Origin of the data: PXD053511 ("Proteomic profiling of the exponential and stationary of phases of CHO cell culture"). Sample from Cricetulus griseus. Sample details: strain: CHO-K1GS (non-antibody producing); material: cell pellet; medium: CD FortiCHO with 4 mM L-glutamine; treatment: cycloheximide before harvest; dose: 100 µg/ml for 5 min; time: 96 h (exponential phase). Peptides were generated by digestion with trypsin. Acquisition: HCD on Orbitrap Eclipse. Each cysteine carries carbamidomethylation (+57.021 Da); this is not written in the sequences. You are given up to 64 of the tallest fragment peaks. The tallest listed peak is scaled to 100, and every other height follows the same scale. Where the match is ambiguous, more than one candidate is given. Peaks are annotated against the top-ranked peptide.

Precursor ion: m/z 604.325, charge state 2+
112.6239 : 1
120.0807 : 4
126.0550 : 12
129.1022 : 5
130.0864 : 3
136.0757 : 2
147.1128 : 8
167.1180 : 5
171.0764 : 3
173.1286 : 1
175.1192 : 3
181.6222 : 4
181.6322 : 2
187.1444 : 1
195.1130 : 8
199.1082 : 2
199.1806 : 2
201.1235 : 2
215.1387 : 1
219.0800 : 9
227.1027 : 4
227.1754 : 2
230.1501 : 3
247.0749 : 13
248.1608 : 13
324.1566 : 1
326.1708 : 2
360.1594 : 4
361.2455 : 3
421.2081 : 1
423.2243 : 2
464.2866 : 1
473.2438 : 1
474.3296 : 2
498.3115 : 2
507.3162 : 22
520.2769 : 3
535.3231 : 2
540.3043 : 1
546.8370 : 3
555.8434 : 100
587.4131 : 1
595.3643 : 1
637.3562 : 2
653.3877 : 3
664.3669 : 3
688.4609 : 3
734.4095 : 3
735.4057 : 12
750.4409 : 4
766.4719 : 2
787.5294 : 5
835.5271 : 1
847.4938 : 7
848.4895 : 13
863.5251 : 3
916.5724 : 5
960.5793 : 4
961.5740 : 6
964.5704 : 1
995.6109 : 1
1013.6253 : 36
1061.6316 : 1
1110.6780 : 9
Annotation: y(8) at 848.4895, b(2) at 247.0749, y(7) at 735.4057, a(2) at 219.0800, y(1) at 147.1128, y(9) at 961.5740, y(1)-H2O at 129.1022, b(3) at 360.1594, imm. F at 120.0807, y(6) at 664.3669, y(1)-NH3 at 130.0864, y(5) at 535.3231, y(4) at 464.2866, b(4) at 473.2438
Potential peptides:
- DMLLAEAFGLK	confident, 99%
Mods: none
Elemental formula: C55H90N12O16S
Monoisotopic mass: 1206.6318 Da
Share of listed intensity explained: 22%
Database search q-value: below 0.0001
Stretches of unproven order: D1-M2, F8-L10